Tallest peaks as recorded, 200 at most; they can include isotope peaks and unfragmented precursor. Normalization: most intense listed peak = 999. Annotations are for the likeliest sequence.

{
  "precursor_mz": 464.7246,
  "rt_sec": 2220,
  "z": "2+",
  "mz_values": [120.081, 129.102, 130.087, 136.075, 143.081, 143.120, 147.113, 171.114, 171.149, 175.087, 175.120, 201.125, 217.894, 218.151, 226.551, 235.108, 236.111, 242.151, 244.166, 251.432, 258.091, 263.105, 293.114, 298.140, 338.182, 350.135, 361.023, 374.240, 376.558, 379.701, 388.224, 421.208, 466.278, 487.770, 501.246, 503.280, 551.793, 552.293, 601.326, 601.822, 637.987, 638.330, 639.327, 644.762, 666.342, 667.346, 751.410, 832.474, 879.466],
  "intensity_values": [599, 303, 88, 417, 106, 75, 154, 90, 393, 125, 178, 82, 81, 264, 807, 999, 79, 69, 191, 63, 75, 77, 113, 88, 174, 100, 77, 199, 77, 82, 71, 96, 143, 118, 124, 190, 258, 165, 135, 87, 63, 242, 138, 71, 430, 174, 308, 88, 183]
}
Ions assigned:
- y1, 147.113
- y2, 218.151
- y4, 374.240
- y5, 503.280
- y6, 666.342
- b2, 263.105
- y1-18, 129.102
- y1-17, 130.087
- y2-17, 201.125
- a2, 235.108
- int VA, 171.114
- int YE, 293.114
- int YEG, 350.135
- immonium F, 120.081
- immonium Y, 136.075
- a2 iso1, 236.111
- y6 iso1, 667.346
Possible peptides:
1) DFYEGVAK - firm
Modifications: none | Chemical formula: C43H61N9O14 | Error: +0.9 ppm | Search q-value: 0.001 | From protein: 3-hydroxyisobutyryl-CoA hydrolase (FOMPIDRAFT_126076, S8FBQ0) | Measured neutral mass: 927.435 Da | Order not fixed by the main ion series: D1-F2, G5-V6
Probably mixed in: VVDSLQLGDKYR (3+, m/z 464.92): y1 175.120, y2 338.182, y3 466.278, y5 638.330, y6 751.410, y7 879.466

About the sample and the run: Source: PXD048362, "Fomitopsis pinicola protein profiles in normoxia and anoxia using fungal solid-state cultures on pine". Origin (species): Fomitopsis pinicola. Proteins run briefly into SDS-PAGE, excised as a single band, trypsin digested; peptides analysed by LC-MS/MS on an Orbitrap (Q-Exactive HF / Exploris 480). Cleaved with trypsin. For these measurements the instrument was Orbitrap Exploris 480.